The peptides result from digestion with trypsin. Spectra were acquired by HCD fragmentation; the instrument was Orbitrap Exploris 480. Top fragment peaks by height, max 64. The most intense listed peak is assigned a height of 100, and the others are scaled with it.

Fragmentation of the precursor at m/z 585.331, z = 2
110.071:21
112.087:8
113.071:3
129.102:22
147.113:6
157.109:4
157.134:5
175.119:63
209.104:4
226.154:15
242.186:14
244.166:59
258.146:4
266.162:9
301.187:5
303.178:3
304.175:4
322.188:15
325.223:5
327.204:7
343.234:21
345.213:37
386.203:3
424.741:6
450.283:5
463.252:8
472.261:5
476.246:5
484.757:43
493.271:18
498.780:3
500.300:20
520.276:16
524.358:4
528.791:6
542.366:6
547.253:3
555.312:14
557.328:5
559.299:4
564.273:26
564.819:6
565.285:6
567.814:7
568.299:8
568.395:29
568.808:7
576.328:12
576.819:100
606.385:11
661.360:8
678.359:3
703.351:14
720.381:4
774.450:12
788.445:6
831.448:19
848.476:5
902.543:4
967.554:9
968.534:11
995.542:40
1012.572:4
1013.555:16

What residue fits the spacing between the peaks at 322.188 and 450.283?
Gap 128.095: lysine (K), residue mass 128.095.

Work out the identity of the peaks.
175.12 -> y1 | 564.27 -> y4 | 720.38 -> y5 | 848.48 -> y6 | 424.74 -> y6²⁺ | 493.27 -> y7²⁺ | 528.79 -> y8²⁺ | 322.19 -> b3 | 450.28 -> b4 | 606.39 -> b5 | 995.54 -> b8 | 157.11 -> y1-H2O | 547.25 -> y4-NH3 | 703.35 -> y5-NH3 | 831.45 -> y6-NH3 | 484.76 -> y7-NH3²⁺ | 520.28 -> y8-NH3²⁺ | 304.18 -> b3-H2O | 157.13 -> a2 | 967.55 -> a8 | 576.33 -> prec-H2O²⁺ | 576.82 -> prec-NH3²⁺ | 209.10 -> int(AH) | 266.16 -> int(HK) | 110.07 -> H immonium | 112.09 -> R-NH3 immonium

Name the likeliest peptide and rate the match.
{"LAHKRPYER": "99%"}

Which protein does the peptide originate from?
Type I restriction enzyme endonuclease subunit (Amuc_1913, B2UNL0), residues 651 to 659.

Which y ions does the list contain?
y1, y4, y5, y6, y7 and y8.

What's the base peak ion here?
The peak at m/z 576.819 comes from prec-NH3²⁺, that is, the whole peptide after loss of ammonia.